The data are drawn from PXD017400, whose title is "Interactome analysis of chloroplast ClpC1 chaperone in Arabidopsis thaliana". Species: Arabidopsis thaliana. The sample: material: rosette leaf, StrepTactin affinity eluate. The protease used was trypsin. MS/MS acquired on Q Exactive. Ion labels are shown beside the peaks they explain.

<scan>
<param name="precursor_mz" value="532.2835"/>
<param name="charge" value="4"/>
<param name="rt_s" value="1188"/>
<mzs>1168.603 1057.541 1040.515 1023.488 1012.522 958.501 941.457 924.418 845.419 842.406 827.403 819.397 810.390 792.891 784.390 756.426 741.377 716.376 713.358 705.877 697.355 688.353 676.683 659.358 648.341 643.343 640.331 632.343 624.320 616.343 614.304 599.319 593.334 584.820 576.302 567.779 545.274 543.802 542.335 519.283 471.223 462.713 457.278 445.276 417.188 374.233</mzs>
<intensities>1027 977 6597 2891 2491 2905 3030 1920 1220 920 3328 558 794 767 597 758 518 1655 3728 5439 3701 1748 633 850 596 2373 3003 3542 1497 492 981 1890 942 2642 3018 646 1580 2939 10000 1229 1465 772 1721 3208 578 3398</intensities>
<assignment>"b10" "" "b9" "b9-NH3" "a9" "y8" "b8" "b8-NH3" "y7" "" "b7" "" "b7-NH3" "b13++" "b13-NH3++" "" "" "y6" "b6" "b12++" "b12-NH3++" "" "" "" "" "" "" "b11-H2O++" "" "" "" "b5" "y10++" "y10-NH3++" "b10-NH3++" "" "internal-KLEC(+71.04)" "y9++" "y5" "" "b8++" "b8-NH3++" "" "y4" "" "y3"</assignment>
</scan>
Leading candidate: VVRDENNNVKLEC(+71.04)PAINK [90%]
PTMs: propionamide on C13
Share of listed intensity explained: 79%
Bond coverage: 11 of 17
Neutral mass: 2125.105 Da